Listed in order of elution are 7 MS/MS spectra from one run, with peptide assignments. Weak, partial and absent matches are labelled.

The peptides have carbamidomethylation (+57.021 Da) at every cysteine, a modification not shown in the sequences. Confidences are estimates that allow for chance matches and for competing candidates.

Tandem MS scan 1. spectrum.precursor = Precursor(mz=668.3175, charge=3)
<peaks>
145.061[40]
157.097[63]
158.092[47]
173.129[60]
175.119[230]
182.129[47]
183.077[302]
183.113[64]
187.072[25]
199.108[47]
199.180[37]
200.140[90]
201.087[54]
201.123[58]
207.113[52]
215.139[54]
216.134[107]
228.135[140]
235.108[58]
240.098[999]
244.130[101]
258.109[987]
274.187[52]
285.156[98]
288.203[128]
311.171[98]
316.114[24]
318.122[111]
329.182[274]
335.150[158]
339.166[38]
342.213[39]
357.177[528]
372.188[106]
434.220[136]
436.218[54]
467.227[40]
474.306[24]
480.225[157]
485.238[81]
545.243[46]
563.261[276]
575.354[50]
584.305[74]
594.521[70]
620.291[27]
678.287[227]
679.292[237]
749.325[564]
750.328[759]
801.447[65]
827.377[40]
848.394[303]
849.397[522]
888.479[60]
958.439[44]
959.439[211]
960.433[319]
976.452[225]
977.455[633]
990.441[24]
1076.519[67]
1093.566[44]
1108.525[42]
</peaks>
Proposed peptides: no peptide assigned

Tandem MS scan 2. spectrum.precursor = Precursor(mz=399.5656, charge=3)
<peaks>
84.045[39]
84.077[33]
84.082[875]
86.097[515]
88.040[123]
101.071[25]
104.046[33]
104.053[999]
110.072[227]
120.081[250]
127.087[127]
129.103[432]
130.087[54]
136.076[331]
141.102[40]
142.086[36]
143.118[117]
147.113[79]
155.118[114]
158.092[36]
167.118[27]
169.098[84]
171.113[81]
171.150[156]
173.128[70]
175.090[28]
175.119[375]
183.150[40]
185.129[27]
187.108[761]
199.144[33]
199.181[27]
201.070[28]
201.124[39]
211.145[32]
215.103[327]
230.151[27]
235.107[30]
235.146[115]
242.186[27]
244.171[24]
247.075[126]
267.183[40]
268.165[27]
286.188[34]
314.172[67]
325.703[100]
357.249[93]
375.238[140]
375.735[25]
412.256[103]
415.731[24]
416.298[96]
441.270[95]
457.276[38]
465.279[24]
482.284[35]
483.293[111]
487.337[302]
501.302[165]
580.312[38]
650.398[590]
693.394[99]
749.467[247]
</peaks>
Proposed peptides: unidentified

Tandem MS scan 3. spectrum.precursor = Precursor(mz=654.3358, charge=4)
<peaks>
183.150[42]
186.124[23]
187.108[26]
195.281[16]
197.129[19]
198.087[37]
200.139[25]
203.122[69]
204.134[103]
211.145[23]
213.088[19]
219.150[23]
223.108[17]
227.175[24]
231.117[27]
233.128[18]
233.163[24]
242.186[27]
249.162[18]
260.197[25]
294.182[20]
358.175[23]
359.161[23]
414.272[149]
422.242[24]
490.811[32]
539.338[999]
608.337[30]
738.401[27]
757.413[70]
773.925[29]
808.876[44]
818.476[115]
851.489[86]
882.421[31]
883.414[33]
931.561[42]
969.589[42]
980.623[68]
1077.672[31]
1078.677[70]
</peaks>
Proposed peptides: unidentified

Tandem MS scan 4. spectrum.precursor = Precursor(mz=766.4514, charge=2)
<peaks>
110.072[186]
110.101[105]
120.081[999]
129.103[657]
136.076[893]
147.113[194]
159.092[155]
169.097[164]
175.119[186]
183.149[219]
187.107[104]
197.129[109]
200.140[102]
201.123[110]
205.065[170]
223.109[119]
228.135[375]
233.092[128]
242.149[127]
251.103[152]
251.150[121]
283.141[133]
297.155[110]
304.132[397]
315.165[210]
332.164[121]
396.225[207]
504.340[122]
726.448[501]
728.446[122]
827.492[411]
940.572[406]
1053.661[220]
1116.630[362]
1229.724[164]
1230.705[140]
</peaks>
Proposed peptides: none found

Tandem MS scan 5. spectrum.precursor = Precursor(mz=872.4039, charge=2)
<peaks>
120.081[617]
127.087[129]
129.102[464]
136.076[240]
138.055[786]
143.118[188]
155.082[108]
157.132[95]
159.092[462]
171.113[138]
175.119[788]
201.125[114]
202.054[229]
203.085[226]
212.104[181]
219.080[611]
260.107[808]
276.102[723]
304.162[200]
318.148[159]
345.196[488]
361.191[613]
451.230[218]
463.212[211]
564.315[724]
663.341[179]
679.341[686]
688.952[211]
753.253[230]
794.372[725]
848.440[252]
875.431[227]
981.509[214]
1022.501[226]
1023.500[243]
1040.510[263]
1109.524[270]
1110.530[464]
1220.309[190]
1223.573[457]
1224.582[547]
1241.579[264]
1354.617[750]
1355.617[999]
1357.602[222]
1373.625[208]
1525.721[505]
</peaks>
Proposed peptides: no peptide assigned

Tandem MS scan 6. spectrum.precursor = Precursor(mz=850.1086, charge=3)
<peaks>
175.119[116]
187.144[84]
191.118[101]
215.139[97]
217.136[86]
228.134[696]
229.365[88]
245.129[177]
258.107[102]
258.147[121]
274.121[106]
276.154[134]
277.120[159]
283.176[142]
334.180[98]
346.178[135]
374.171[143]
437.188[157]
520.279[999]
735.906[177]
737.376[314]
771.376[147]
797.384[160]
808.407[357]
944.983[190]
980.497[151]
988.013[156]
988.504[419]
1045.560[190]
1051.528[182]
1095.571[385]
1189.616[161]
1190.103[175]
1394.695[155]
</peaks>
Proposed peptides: none found

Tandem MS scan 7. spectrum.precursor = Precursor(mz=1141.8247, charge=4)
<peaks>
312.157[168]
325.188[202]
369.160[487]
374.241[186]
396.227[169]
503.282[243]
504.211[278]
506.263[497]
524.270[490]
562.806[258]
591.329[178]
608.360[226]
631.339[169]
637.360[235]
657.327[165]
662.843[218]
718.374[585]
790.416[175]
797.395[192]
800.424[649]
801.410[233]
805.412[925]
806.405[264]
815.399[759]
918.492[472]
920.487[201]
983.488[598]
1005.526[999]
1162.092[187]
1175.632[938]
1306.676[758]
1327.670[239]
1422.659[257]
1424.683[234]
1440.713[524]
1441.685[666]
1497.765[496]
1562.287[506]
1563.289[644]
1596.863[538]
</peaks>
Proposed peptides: no reliable match

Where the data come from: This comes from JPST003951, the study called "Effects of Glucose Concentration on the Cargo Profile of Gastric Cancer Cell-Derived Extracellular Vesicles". The biological material was derived from Mus musculus. The sample: strain: GAN-KP gastric cancer cells; material: extracellular vesicles from conditioned medium. Digestion protease: trypsin. Instrument: Q Exactive.